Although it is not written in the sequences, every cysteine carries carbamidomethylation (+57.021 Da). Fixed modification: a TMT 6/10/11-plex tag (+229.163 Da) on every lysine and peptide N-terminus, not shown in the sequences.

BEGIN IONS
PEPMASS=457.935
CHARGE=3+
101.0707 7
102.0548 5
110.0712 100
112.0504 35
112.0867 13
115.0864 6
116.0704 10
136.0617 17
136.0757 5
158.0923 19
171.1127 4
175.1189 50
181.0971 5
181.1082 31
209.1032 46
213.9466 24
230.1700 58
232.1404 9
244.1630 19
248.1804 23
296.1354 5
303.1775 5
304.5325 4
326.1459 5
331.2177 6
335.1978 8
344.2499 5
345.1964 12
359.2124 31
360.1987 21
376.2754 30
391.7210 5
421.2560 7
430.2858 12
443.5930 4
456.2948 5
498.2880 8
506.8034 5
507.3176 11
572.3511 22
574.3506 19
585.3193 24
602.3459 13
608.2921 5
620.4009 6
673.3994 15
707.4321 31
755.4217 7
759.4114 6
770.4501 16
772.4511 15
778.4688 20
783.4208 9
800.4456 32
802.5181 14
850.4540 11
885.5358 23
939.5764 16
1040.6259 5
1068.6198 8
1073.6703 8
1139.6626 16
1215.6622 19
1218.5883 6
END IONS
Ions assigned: 175.1189 y(1) +R | 232.1404 y(2) +G | 360.1987 y(3) +Q | 572.3511 y(5) +IV | 673.3994 y(6) +T | 770.4501 y(7) +P | 602.3459 b(3) +RES | 800.4456 b(5) +PT | 506.8034 b(7)^2+ +IV | 158.0923 y(1)-NH3 | 498.2880 b(2)-NH3 | 585.3193 b(3)-NH3 | 783.4208 b(5)-NH3 | 391.7210 b(5)-H2O^2+ | 574.3506 a(3) | 772.4511 a(5) | 101.0707 Q immonium | 102.0548 E immonium | 112.0867 R-NH3 immonium | 230.1700 whole tag
ID: RESPTIVQGR (confidence 0.99)
Intensity explained: 35%; Bonds covered: 6 of 9; Organism: Homo sapiens; Order not shown by the fragments: R1-S3, I6-V7

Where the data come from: Species sampled: Homo sapiens. Experimental condition: material: esophageal biopsy; multiplexed: Barrett's esophagus, paired adjacent normal and non-Barrett's control biopsies. The digest was prepared with trypsin. MS instrument: Q Exactive HF-X. The software merged each recognised isotope cluster into one peak at charge 1.